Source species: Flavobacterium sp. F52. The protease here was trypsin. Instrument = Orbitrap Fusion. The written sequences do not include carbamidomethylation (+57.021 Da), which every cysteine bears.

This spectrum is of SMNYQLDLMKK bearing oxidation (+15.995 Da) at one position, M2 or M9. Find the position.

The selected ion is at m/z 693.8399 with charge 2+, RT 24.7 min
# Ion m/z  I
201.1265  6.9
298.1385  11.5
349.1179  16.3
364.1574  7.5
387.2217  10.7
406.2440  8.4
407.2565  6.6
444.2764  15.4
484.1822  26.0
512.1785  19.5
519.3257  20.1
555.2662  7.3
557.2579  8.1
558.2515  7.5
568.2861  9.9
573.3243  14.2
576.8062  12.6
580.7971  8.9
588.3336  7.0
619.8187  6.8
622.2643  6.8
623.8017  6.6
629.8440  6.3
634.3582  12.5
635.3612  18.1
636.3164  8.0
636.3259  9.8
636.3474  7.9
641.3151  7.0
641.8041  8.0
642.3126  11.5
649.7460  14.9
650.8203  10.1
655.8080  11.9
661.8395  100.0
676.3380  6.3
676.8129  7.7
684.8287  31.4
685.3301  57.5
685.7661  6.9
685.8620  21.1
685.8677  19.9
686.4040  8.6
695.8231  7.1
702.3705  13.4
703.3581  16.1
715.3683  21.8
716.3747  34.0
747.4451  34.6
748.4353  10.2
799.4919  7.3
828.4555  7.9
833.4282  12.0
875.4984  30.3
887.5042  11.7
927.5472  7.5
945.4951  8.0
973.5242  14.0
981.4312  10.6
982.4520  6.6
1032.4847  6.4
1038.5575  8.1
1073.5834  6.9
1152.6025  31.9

Compatible with y6 at 747.4451, y7 at 875.4984 and y9 at 1152.6025: M2. Not compatible: M9. The residue carrying it is M2: SM[+15.9949]NYQLDLMKK.

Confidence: 99%
Fragment matches:
* 661.8395 = precursor-CH4SO 2+
* 685.3301 = precursor-NH3 2+
* 747.4451 = y6
* 1152.6025 = y9
* 684.8287 = precursor-H2O 2+
* 875.4984 = y7
* 484.1822 = a4
* 519.3257 = y4
* 512.1785 = b4
* 349.1179 = b3
* 576.8062 = y9 2+
* 634.3582 = y5
* 981.4312 = b8
* 568.2861 = y9-NH3 2+
* 406.2440 = y3
* 1038.5575 = y8
* 641.8041 = y10-NH3 2+
* 641.3151 = y10-H2O 2+